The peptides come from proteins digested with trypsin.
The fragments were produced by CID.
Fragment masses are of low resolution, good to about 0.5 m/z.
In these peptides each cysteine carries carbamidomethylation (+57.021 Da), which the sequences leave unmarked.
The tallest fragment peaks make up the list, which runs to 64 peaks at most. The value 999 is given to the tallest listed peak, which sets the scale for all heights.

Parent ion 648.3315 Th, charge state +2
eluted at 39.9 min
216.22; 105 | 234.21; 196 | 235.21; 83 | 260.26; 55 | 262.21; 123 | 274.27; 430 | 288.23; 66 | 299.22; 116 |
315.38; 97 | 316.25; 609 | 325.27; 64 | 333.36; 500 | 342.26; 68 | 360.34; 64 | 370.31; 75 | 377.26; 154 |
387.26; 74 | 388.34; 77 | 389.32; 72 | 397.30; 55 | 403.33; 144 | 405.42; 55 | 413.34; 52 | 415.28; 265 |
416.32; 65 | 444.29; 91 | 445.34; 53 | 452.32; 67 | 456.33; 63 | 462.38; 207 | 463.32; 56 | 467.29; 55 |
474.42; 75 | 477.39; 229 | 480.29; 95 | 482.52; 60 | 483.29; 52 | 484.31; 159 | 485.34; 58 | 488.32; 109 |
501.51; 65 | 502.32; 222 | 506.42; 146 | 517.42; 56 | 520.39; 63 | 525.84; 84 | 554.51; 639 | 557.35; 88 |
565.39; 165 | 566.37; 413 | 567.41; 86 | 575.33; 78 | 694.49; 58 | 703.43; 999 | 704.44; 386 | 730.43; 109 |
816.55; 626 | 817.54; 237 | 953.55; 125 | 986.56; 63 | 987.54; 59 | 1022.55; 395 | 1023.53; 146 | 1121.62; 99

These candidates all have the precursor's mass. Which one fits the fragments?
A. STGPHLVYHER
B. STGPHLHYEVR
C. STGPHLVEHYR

The answer is B.

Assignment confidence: probable, 90%
Ion assignments:
y2 +VR 274.27
y3 +E 403.33
y4 +Y 566.37
y5 +H 703.43
y6 +L 816.55
y7 +H 953.55
y7^2+ 477.39
y8^2+ +P 525.84
y9^2+ +G 554.51
b5 480.29
b7 +LH 730.43
b9 +YE 1022.55
b10 +V 1121.62
b4-H2O 325.27
b6-H2O 575.33
a5 452.32
a6 565.39
y4 isotope 567.41
y5 isotope 704.44
y6 isotope 817.54
b9 isotope 1023.53